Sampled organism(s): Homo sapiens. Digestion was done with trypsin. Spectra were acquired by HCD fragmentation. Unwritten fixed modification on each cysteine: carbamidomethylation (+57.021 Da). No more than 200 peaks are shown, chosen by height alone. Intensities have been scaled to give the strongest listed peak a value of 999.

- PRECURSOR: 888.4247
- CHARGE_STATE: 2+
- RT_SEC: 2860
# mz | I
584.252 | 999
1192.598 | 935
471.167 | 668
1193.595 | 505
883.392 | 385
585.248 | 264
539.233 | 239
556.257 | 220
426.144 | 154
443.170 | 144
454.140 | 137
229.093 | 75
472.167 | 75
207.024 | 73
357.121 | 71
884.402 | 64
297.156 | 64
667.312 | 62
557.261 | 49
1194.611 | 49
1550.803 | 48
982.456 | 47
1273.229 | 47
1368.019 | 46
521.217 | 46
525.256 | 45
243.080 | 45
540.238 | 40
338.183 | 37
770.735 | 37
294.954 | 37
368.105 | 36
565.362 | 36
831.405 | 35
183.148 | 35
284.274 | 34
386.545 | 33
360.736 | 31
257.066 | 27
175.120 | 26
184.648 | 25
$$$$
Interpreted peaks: y1 +R = 175.120; y2 +Y = 338.183; y5 +TNN = 667.312; y7 +SE = 883.392; y8 +V = 982.456; y10 +PL = 1192.598; b2 +[-17.0265]-QM = 243.080; b3 +N = 357.121; b4 +N = 471.167; b5 +I = 584.252; b4-NH3 = 454.140; a4 = 443.170; a5 = 556.257; int NN = 229.093; b4 iso1 = 472.167; a5 iso1 = 557.261; y7 iso1 = 884.402; y10 iso1 = 1193.595
Candidates:
1) [-17.0265]-QMNNIPLVSETNNYR (99%)
Molecular formula: C75H118N22O26S
Error: +2.3 ppm
Protein match: Kelch repeat and BTB domain-containing protein 6 (KBTBD6, Q86V97)
Location: 546-560
Protein's organism: Homo sapiens
Order taken from the database: Q1-M2, P6-L7, S9-E10, T11-N13